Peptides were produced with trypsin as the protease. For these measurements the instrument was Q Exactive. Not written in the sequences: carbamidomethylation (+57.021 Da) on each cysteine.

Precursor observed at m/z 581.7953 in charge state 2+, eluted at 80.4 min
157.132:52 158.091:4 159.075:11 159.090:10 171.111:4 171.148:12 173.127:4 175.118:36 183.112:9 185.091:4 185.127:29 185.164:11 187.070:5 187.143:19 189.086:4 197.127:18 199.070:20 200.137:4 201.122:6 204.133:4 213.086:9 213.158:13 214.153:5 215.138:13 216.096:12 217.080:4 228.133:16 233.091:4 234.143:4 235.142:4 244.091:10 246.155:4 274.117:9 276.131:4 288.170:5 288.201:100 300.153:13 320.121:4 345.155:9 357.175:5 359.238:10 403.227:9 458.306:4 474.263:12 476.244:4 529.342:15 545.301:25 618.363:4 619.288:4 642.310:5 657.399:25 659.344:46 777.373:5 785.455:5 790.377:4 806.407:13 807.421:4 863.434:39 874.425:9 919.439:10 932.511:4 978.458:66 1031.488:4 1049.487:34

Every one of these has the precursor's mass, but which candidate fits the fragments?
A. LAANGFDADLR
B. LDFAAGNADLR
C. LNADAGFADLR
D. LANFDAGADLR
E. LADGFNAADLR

LADGFNAADLR, choice E. b and y ions matched in the spectrum: 7 for A, 5 for B, 6 for C, 7 for D and 13 for E.

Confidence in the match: almost certain, 99%
Matched peaks: a2 = 157.132, y1-NH3 = 158.091, int(AD-CO) = 159.075, y1 = 175.118, b2 = 185.127, int(AD) = 187.070, int(ADG) = 244.091, y2 = 288.201, b3 = 300.153, int(DGF) = 320.121, b4 = 357.175, y3 = 403.227, y4 = 474.263, y5 = 545.301, y6-NH3 = 642.310, y6 = 659.344, y7 = 806.407, y8 = 863.434, y9 = 978.458, y10-H2O = 1031.488, y10 = 1049.487